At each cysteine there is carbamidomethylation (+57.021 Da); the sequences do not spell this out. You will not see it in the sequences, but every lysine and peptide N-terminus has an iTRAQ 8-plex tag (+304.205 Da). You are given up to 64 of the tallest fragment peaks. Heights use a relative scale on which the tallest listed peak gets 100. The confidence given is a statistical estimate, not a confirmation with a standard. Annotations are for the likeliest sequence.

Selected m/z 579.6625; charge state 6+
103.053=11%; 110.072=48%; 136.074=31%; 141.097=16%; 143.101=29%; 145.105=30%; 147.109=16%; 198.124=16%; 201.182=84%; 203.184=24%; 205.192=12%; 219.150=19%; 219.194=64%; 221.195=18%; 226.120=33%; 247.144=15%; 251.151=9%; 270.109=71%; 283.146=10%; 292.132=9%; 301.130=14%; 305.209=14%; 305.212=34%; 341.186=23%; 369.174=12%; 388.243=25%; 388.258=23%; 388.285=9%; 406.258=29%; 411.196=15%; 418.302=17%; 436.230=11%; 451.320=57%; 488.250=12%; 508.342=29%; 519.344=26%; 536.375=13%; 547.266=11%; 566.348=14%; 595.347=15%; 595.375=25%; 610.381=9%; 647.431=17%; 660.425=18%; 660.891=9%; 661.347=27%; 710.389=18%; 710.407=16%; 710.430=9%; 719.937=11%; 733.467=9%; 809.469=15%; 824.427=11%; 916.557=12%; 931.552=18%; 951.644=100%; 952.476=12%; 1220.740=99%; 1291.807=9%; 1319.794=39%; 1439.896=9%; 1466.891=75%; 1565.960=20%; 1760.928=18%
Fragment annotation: 110.072 imm H | 136.074 imm Y | 270.109 int PGD | 305.212 tag ion | 406.258 b1 | 436.230 int GQLH | 451.320 y1 | 508.342 y2 | 519.344 b2 | 595.375 y3 | 661.347 int PQGQLH | 710.407 y4 | 809.469 y5 | 951.644 b3 | 1220.740 b6 | 1319.794 b7 | 1466.891 b8 | 1565.960 b9 | 1760.928 y13
Leading candidate: TLKPGDVFVFPQGQLHYQVN[+0.9840]SGK, probability 99%
Chemical formula: C139[13C]21H250N39[15N]3O43
Monoisotopic mass: 3471.9283 Da
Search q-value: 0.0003
Order taken from the database: P4-D6, P11-Q18

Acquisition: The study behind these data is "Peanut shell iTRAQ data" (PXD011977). The sample was taken from Arachis hypogaea. Sample details: run type: fraction series; material: shell; extract: high-pH reversed-phase peptide fraction; itraq channels: mixed treatment conditions. Proteins were digested with trypsin. The peptides were measured on TripleTOF 5600.